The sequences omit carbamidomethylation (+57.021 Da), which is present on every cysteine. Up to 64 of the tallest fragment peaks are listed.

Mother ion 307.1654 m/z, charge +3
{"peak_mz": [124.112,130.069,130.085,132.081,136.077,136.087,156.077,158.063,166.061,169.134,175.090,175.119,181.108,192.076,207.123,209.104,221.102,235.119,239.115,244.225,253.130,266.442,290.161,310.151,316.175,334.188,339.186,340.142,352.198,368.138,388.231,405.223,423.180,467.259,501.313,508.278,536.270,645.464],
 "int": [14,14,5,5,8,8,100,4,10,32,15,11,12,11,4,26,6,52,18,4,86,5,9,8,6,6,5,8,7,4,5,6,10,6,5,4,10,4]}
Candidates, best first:
#1 LMAHTLPH | 0.55
Explained peaks:
156.077  y1
253.130  y2
467.259  y4
334.188  b6^2
235.119  y2-18
536.270  b5-18
310.151  internal AHT
340.142  internal MAH
352.198  internal HTL

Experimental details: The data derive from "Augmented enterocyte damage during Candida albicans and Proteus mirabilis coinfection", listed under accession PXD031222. Species in the dataset: Candida albicans and Proteus mirabilis HI4320. Conditions of this sample: strain: HI4320; medium: KBM cell culture medium; treatment: none (unconditioned medium); time: 5 h. The enzyme used for digestion was trypsin. These spectra were measured on Q Exactive HF.